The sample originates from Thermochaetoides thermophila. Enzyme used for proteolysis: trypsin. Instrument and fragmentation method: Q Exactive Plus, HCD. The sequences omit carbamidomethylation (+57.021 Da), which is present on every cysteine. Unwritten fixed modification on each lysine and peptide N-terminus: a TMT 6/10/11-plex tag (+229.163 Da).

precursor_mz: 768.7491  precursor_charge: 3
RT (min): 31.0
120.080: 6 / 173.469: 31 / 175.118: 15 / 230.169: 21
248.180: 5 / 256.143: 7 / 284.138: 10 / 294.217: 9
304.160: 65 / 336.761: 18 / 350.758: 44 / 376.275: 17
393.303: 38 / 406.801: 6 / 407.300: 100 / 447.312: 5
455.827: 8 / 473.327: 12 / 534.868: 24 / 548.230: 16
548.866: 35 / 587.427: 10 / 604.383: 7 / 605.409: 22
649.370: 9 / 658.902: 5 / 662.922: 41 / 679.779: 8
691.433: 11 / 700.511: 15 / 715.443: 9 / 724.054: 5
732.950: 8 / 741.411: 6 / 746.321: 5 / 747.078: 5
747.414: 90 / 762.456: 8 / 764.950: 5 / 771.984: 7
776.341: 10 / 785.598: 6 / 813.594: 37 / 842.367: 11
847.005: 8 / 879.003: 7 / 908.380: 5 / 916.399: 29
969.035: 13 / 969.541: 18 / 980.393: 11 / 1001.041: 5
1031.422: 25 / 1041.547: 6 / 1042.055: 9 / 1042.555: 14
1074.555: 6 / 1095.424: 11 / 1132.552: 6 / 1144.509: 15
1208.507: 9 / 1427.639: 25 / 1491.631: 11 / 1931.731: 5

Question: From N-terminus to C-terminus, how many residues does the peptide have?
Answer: Number of residues: 15.

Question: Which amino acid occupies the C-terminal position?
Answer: Arginine (R).

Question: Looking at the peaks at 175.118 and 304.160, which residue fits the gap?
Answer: The residue matching the gap of 129.042 is glutamate (E), residue mass 129.043.

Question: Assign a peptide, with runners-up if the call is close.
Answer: KLLPWLDGM(+15.99)LDEDER, high

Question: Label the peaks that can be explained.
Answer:
y(1) 175.118
whole tag 230.169
internal PW-CO 256.143
internal PW 284.138
b(1)^2+ 294.217
y(2) 304.160
b(2)^2+ 350.758
b(3)^2+ 407.300
b(4)-NH3^2+ 447.312
b(4)^2+ 455.827
y(4) 548.230
b(5)^2+ 548.866
b(1) 587.427
b(6)^2+ 605.409
b(7)^2+ 662.922
b(8)^2+ 691.433
b(2) 700.511
y(12)^2+ 746.321
p-CH4SO^3+ 747.414
b(9)^2+ 764.950
y(6) 776.341
a(3) 785.598
b(3) 813.594
b(11)^2+ 879.003
y(8)-CH4SO 916.399
y(8) 980.393
b(13)^2+ 1001.041
y(9)-CH4SO 1031.422
y(9) 1095.424
y(10)-CH4SO 1144.509
y(10) 1208.507
y(12)-CH4SO 1427.639
y(12) 1491.631